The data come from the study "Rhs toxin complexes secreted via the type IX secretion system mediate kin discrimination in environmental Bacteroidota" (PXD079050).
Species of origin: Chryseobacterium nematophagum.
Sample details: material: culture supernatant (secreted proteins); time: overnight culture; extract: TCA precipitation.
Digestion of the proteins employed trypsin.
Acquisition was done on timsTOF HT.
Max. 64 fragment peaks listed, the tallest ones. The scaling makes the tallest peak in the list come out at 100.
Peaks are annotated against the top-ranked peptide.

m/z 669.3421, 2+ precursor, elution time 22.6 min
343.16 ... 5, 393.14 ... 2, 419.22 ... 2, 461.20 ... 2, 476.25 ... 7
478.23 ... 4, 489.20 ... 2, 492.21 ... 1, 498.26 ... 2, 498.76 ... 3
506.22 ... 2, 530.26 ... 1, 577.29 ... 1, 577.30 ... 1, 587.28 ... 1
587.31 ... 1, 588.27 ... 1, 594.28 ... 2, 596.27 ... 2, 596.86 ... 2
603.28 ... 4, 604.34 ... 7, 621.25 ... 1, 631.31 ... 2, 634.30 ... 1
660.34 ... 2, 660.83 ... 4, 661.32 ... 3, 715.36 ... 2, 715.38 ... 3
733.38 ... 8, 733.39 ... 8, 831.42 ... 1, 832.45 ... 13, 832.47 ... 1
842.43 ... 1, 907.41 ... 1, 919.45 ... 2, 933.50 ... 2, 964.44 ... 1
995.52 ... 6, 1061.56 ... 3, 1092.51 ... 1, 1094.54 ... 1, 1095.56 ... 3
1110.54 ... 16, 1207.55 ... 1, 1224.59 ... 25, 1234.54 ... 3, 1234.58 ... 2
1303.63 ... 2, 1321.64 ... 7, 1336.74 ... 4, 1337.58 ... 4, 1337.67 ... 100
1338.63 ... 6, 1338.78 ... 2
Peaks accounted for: [(419.22, "y_4"), (476.25, "y_5 +G"), (604.34, "y_6 +K"), (733.38, "y_7 +E"), (832.45, "y_8 +V"), (995.52, "y_9 +Y"), (498.26, "y_9++"), (1110.54, "y_10 +D"), (1224.59, "y_11 +N"), (343.16, "b_3 +IND"), (506.22, "b_4 +Y"), (919.45, "b_8"), (587.31, "y_6-NH3"), (715.38, "y_7-H2O"), (1092.51, "y_10-H2O"), (1207.55, "y_11-NH3"), (489.20, "b_4-NH3"), (587.28, "b_5-H2O"), (588.27, "b_5-NH3"), (478.23, "a_4"), (660.34, "precursor-H2O++"), (660.83, "precursor-NH3++"), (1337.67, "precursor"), (393.14, "int(NDY)")]
Best candidate: INDYVEKGSQGK (75%); alternatively other (25%)